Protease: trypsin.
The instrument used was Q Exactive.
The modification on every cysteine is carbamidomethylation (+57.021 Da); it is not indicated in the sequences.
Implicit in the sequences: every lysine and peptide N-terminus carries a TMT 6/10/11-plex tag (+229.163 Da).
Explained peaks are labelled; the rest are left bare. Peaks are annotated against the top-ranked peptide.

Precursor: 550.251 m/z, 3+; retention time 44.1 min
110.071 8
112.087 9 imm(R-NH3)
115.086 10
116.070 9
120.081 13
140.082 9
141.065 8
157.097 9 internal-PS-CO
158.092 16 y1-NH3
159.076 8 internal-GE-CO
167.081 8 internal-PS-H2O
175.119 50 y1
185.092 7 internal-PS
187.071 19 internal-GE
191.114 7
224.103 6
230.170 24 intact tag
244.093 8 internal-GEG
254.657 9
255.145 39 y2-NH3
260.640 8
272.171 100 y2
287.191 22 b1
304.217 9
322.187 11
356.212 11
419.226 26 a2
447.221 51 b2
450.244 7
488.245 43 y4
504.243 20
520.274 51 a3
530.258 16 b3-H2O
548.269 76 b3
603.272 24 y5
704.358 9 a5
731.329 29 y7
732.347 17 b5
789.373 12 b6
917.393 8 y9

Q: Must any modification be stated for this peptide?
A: No, none to report.

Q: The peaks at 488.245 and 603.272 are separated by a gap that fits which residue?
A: Spacing 115.027 -> aspartate (D), residue mass 115.027.

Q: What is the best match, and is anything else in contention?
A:
1. GCTPSGEGADSEPR	99%